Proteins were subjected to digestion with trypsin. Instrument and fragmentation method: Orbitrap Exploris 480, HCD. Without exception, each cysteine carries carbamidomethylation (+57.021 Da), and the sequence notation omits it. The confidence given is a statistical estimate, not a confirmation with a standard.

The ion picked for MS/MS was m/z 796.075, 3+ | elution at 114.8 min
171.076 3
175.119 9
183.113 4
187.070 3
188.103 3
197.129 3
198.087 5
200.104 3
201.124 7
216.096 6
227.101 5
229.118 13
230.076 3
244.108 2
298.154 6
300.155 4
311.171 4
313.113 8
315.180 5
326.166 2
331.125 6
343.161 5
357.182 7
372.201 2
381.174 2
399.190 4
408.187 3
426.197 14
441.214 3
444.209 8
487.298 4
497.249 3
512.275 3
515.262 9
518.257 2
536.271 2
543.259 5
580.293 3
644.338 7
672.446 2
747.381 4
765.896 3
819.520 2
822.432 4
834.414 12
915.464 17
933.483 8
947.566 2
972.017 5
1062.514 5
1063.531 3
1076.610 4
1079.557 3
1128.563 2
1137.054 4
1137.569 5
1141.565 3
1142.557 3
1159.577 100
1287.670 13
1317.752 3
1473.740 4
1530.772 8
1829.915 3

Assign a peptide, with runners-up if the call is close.
* IDNTIGELGWKPEVSMEQALR | firm, 99%

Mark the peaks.
y1 (175.119) | GE internal (187.070) | NT-CO internal (188.103) | NT-H2O internal (198.087) | QA internal (200.104) | a2 (201.124) | NT internal (216.096) | PE internal (227.101) | b2 (229.118) | DN internal (230.076) | GW internal (244.108) | IGE internal (300.155) | DNT-H2O internal (313.113) | WK internal (315.180) | DNT internal (331.125) | b3 (343.161) | GWK internal (372.201) | b4-H2O (426.197) | b4 (444.209) | y4 (487.298) | y10++ (580.293) | y11++ (644.338) | y6 (747.381) | y13++ (765.896) | y14++ (822.432) | y7 (834.414) | y16++ (915.464) | y8 (933.483) | y9 (1062.514) | y19++ (1079.557) | y20-NH3++ (1128.563) | y20++ (1137.054) | y10-H2O (1141.565) | y10-NH3 (1142.557) | y10 (1159.577) | y11 (1287.670) | y12 (1473.740) | y13 (1530.772) | y16 (1829.915)

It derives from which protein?
UDP-glucuronate decarboxylase U (Rmet_4827, Q1LDT7), residues 311 to 331; number of other genes with the same peptide: 1.

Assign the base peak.
m/z 1159.577, ion y10, the last 10 residues (PEVSMEQALR), charge 1+.

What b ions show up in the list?
b2, b3 and b4.

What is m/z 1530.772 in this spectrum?
The signal at m/z 1530.772 corresponds to y13, namely the last 13 residues (GWKPEVSMEQALR), charge 1+.